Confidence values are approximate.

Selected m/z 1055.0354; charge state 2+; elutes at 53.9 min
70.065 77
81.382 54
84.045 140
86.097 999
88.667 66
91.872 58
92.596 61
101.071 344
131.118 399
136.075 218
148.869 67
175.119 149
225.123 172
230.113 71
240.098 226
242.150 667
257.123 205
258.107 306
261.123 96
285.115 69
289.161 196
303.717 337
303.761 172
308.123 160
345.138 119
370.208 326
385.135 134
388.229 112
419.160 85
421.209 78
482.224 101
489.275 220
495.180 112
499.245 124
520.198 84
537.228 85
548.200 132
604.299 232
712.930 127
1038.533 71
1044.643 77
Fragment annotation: P immonium at 70.065, E-H2O immonium at 84.045, L/I immonium at 86.097, Q immonium at 101.071, Y immonium at 136.075, y1 at 175.119, b2-NH3 at 225.123, int(QE-CO) at 230.113, int(QE-H2O) at 240.098, b2 at 242.150, int(QQ) at 257.123, int(QE) at 258.107, int(YP) at 261.123, y2 at 289.161, int(SGY) at 308.123, int(QES) at 345.138, b3 at 370.208, y3 at 388.229, b4-NH3 at 482.224, y4 at 489.275, b4 at 499.245, y5 at 604.299
Shortlist:
1) LQQESGYPYIVNIDTVNR, 90%
Precursor mass error: +1.1 ppm | Cleavages seen: 8 of 17 | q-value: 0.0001 | Protein's organism: Fructobacillus tropaeoli | Precursor neutral mass: 2108.056 Da

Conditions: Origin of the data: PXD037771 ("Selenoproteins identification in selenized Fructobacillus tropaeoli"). Species sampled: Fructobacillus tropaeoli. The sample: strain: CRL 2034; material: cell-free extract; medium: MRSf; time: 24 h growth; extract: size-exclusion chromatography selenium peak fraction, trypsin digest. The digestion used trypsin. Fragment spectra were generated by HCD and measured on Q Exactive HF.